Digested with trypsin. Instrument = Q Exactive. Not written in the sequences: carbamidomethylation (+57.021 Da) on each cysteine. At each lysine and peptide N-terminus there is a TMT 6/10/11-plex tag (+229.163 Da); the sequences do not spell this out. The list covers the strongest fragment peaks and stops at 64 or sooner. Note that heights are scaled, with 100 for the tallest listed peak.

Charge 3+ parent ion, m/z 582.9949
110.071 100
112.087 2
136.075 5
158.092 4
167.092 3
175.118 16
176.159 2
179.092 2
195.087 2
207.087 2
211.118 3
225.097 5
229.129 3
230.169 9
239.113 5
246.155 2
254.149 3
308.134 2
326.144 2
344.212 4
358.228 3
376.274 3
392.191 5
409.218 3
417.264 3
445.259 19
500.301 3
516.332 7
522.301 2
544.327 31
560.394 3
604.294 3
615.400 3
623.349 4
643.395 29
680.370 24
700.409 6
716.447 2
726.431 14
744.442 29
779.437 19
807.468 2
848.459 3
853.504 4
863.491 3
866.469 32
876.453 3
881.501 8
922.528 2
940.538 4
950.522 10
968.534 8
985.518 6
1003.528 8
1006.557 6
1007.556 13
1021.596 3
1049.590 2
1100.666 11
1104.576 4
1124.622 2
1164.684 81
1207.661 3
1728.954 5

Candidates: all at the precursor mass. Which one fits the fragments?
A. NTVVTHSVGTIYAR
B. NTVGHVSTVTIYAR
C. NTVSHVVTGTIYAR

Option: A; peptide: NTVVTHSVGTIYAR.

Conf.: almost certain
Labelled peaks:
- immonium H, 110.071
- immonium R-NH3, 112.087
- immonium Y, 136.075
- y1-NH3, 158.092
- y1, 175.118
- int(HS-H2O), 207.087
- int(TH-CO), 211.118
- int(HS), 225.097
- y2-NH3, 229.129
- cleaved tag, 230.169
- int(TH), 239.113
- y2, 246.155
- int(THS-H2O), 308.134
- int(THS), 326.144
- b1, 344.212
- y3-NH3, 392.191
- y3, 409.218
- a2, 417.264
- b2, 445.259
- a3, 516.332
- y4, 522.301
- b3, 544.327
- a4, 615.400
- y5, 623.349
- b4, 643.395
- y6, 680.370
- a5, 716.447
- b5-H2O, 726.431
- b5, 744.442
- y7, 779.437
- y8-H2O, 848.459
- a6, 853.504
- b6-H2O, 863.491
- y8, 866.469
- b6, 881.501
- a7, 940.538
- b7-H2O, 950.522
- b7, 968.534
- y9-H2O, 985.518
- y9, 1003.528
- b8-H2O, 1049.590
- y10, 1104.576
- b9, 1124.622
- b10-H2O, 1207.661